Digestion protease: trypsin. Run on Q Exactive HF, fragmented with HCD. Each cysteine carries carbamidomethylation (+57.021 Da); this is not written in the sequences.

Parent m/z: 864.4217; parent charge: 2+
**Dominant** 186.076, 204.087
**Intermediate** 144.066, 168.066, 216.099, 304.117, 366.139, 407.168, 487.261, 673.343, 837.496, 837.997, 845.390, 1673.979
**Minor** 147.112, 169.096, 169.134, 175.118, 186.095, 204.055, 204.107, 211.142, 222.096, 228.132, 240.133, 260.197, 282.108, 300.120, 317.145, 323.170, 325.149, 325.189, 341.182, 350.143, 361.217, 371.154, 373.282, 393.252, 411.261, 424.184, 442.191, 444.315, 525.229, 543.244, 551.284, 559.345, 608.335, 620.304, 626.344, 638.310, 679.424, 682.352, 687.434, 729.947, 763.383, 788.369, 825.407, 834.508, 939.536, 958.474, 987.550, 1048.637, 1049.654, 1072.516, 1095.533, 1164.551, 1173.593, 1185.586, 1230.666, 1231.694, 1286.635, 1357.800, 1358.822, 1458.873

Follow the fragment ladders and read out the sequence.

Converting the precursor at m/z 864.4217 (2+) to neutral mass gives 1726.829 Da.

y series from the C-terminal end, starting value H2O + H+ (19.018):
y1 175.118: +156.100 = R
y? 487.261: +312.143 = an unresolved gap
y? 673.343: +186.082 = W
y? 788.369: +115.026 = D
y? 845.390: +57.021 = G
y? 958.474: +113.084 = L/I
y? 1072.516: +114.042 = N
y? 1185.586: +113.070 = L/I
y? 1286.635: +101.049 = T
Last y ion to MH+: 441.20 = an unresolved gap

b series (read from the N-terminus; start 1.007, a proton):
b? 300.120: +299.113 = an unresolved gap
b? 371.154: +71.034 = A
b? 442.191: +71.037 = A
b? 543.244: +101.053 = T

Reading, N- to C-terminus: (299.113 Da)AATLNLGDW(312.143 Da)R (unresolved stretches are given as masses). Each L may be isoleucine.

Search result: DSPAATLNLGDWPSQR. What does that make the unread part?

- DSP: calculated 299.112, observed 299.113
- PSQ: calculated 312.143, observed 312.143
The whole peptide comes to 1726.827 Da, against 1726.829 measured.

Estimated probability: 99%
Peak identities: {"y1": 175.118, "b3-H2O": 282.108, "b3": 300.120, "b4": 371.154, "b5-H2O": 424.184, "b5": 442.191, "y4": 487.261, "b6-H2O": 525.229, "b6": 543.244, "b7-H2O": 638.310, "y5": 673.343, "y14(2+)": 763.383, "y6": 788.369, "y7": 845.390, "y8": 958.474, "y9": 1072.516, "y10": 1185.586, "y11": 1286.635}